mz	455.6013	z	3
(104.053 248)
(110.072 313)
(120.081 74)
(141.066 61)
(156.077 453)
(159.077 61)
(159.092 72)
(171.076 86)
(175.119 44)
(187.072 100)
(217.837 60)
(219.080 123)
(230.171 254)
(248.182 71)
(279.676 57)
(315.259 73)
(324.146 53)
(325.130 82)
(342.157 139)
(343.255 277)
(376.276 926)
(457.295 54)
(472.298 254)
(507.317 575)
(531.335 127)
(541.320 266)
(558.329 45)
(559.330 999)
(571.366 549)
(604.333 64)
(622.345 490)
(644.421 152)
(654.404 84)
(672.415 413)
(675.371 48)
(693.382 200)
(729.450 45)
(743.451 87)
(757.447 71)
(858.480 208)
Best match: (tmt)-LESIADMK(tmt)
Confidence: 99%
Modifications: a TMT 6/10/11-plex tag on the N-terminus and a TMT 6/10/11-plex tag on K8; Calculated monoisotopic mass: 1363.7787 Da; Mass error: +2.5 ppm; Intensity explained: 71%; Cleavages seen: 7 of 7; Protein's organism: Rattus norvegicus; Stretches of unproven order: none
Fragment assignments: 104.053 [imm(M)]; 159.077 [int AD-28]; 187.072 [int AD]; 230.171 [whole tag]; 315.259 [a1]; 343.255 [b1]; 376.276 [y1]; 472.298 [b2]; 507.317 [y2]; 531.335 [a3]; 541.320 [b3-18]; 559.330 [b3]; 604.333 [y3-18]; 622.345 [y3]; 644.421 [a4]; 654.404 [b4-18]; 672.415 [b4]; 675.371 [y4-18]; 693.382 [y4]; 743.451 [b5]; 858.480 [b6]

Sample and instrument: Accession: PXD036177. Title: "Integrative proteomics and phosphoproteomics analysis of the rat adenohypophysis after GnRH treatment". In terms of species, the sample is from Rattus norvegicus. The sample was digested using trypsin. Instrument: Q Exactive HF (fragmentation by HCD).